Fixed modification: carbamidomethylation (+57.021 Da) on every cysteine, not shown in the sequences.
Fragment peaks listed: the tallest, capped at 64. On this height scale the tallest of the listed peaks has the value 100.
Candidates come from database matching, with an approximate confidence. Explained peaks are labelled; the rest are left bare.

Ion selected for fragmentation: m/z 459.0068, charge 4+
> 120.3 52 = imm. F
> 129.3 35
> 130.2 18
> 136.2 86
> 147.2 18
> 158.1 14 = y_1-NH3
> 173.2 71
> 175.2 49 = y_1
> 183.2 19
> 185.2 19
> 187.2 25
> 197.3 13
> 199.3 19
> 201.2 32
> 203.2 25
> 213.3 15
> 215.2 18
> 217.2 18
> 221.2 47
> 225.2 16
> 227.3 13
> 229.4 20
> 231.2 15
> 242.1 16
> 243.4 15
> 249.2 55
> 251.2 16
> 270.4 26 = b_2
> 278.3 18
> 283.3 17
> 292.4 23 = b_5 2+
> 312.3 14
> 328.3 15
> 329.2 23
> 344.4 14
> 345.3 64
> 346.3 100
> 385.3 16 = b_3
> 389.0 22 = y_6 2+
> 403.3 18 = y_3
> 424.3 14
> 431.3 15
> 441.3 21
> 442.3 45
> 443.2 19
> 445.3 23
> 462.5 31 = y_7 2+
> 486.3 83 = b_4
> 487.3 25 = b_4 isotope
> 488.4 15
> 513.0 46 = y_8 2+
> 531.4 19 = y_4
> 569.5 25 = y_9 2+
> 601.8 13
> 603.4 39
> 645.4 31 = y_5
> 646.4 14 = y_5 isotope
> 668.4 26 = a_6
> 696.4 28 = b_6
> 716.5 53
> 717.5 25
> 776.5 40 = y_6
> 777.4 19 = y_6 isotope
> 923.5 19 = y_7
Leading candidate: LRDTPILTFMNKLDR, probability 99%
Modifications: none | Elemental formula: C81H137N23O23S | Precursor mass error: +0.1 ppm | Intensity explained: 34% | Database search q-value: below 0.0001 | From protein: Peptide chain release factor 3 (prfC, P0A7I6) | Protein's organism: Escherichia coli | Observed mass: 1831.998 Da | Residues the ladder does not order: L1-R2, L13-D14

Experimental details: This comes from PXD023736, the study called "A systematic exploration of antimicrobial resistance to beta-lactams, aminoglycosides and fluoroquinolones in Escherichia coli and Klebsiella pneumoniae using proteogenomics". Derived from Escherichia coli. Experimental condition: material: cell pellet; medium: Mueller-Hinton II broth; time: overnight culture. The protein sample was treated with trypsin for digestion. These are HCD spectra acquired on Orbitrap Fusion Lumos. Low-resolution MS/MS; allow 0.5 m/z on fragment masses.